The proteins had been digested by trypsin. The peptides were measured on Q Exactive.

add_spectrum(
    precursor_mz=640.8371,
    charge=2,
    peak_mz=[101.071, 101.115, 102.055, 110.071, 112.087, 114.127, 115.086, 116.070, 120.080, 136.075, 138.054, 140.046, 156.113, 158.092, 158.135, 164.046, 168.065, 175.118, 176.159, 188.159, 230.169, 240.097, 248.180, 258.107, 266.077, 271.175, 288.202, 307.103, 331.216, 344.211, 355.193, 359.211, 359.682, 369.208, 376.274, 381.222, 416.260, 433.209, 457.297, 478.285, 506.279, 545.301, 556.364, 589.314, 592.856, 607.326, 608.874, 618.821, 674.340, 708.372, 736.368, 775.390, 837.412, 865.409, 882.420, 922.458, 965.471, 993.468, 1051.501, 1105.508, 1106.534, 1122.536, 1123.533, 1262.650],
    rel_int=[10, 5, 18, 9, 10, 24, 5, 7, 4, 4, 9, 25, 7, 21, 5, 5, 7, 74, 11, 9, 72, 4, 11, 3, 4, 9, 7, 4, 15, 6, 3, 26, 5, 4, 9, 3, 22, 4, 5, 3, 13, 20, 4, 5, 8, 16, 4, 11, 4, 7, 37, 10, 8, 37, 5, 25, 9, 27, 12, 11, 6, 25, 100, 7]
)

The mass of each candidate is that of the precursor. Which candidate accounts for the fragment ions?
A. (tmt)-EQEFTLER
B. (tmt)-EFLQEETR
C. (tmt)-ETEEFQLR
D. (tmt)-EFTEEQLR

Choose D, (tmt)-EFTEEQLR. Matching the b and y ions to the spectrum gives 3 for A, 5 for B, 8 for C and 13 for D.

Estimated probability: 99%
Matched peaks:
y1	175.118
y2	288.202
y3	416.260
y4	545.301
y5	674.340
y6	775.390
y7	922.458
b1	359.211
b2	506.279
b3	607.326
b4	736.368
b5	865.409
b6	993.468
y1-17	158.092
y2-17	271.175
b3-18	589.314
a1	331.216
a2	478.285
a4	708.372
a5	837.412
a6	965.471
int. EQ-18	240.097
int. EQ	258.107
Imm-Q	101.071
Imm-E	102.055
Imm-R-17	112.087
Imm-F	120.080
intact tag	230.169